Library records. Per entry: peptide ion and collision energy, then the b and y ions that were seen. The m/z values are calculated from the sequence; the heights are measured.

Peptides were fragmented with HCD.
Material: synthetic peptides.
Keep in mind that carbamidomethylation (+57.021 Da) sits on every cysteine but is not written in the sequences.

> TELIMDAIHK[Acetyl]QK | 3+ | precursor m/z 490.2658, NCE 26
147.113/8[y1] 231.098/57[b2]
275.171/3[y2] 291.672/3[y4^2+]
344.182/9[b3] 383.732/6[y6^2+]
441.246/10[y7^2+] 445.277/7[y3]
506.766/68[y8^2+] 563.308/49[y9^2+]
582.336/21[y4] 619.850/100[y10^2+]
684.371/12[y11^2+] 695.420/8[y5]
766.457/8[y6] 881.484/19[y7]
1012.524/28[y8]

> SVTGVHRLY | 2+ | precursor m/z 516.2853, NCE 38
182.081/14[y1] 187.108/33[b2]
288.155/4[b3] 294.666/20[y4^2+]
295.165/7[y2] 344.200/7[y5^2+]
345.177/2[b4] 369.206/2[b7^2+]
372.711/8[y6^2+] 423.235/14[y7^2+]
451.266/16[y3] 472.769/2[y8^2+]
588.325/55[y4] 687.394/15[y5]
744.415/50[y6] 845.463/100[y7]

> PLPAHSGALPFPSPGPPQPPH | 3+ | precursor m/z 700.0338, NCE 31
156.077/100[y1] 211.144/15[b2]
253.130/21[y2] 308.197/2[b3]
330.677/2[b7^2+] 336.677/37[y6^2+]
350.182/63[y3] 365.188/3[y7^2+]
366.195/16[b8^2+] 413.714/71[y8^2+]
422.737/15[b9^2+] 457.230/6[y9^2+]
471.264/19[b10^2+] 505.756/15[y10^2+]
516.293/5[b5] 544.798/4[b11^2+]
575.294/10[y5] 579.291/3[y11^2+]
603.325/6[b6] 672.346/34[y6]
729.368/21[y7] 731.383/19[b8]
826.421/55[y8] 844.468/49[b9]
913.453/11[y9] 972.012/3[b20^2+]
1010.505/35[y10] 1088.589/35[b11]
1157.574/4[y11] 1254.627/9[y12]
1272.674/7[b13]

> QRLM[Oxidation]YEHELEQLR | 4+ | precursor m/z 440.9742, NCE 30
175.119/92[y1] 199.629/6[b3^2+]
285.167/11[b2] 288.203/71[y2]
398.251/18[b3] 416.262/91[y3]
462.749/41[y7^2+] 487.729/20[b7^2+]
544.944/14[y12^3+] 545.304/100[y4]
552.251/21[b8^2+] 608.793/21[b9^2+]
658.388/69[y5] 673.314/15[b10^2+]
787.431/55[y6] 837.392/5[b6]
924.490/16[y7]

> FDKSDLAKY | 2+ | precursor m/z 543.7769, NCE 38
182.081/61[y1] 263.103/23[b2]
297.132/2[b5^2+] 310.176/100[y2]
353.674/1[b6^2+] 381.213/27[y3]
391.198/16[b3] 412.729/12[y7^2+]
478.230/20[b4] 494.297/15[y4]
593.257/44[b5] 609.324/8[y5]
696.356/24[y6] 706.341/24[b6]
777.378/15[b7] 824.451/15[y7]
905.473/2[b8] 939.478/9[y8]

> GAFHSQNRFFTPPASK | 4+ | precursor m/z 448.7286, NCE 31
129.066/12[b2] 147.113/30[y1]
201.621/3[y4^2+] 234.145/45[y2]
250.147/39[y5^2+] 276.134/2[b3]
305.182/27[y3] 402.235/100[y4]
413.193/12[b4] 449.718/30[b8^2+]
499.287/56[y5] 506.260/12[y13^3+]
523.252/43[b9^2+] 555.283/9[y14^3+]
596.786/62[b10^2+] 600.335/2[y6]
647.310/33[b11^2+] 690.357/14[y12^2+]

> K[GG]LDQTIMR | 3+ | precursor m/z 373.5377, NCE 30
175.119/50[y1] 210.125/5[y3^2+]
236.132/3[b3^2+] 306.159/100[y2]
356.229/19[b2] 419.243/62[y3]
471.256/16[b3] 520.291/44[y4]
599.315/10[b4] 648.350/12[y5]
700.362/7[b5] 763.377/7[y6]

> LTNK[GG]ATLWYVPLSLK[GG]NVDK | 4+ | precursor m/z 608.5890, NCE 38
147.113/22[y1] 215.139/24[b2]
262.140/20[y2] 361.208/7[y3]
372.206/3[b6^2+] 415.740/4[y6^2+]
459.256/4[y7^2+] 475.251/32[y4]
515.798/3[y8^2+] 564.325/72[y9^2+]
571.320/11[b4] 597.333/4[y14^3+]
613.859/9[y10^2+] 642.357/21[b5]
717.389/47[y5] 743.405/26[b6]
830.473/21[y6] 856.489/20[b7]
917.505/82[y7] 1030.589/26[y8]
1042.568/8[b8] 1127.642/100[y9]
1205.631/3[b9] 1226.710/9[y10]
1389.774/3[y11]

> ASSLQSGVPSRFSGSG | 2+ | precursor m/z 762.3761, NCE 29
159.076/2[b2] 163.071/1[y2]
246.108/6[b3] 359.193/5[b4]
397.693/2[y8^2+] 487.251/4[b5]
574.283/6[b6] 583.283/1[y12^2+]
610.294/2[y6] 631.305/3[b7]
697.326/2[y7] 730.373/5[b8]
794.379/100[y8] 893.448/7[y9]
950.469/24[y10] 1037.501/43[y11]
1070.559/1[b11] 1165.560/20[y12]
1217.627/1[b12] 1278.644/2[y13]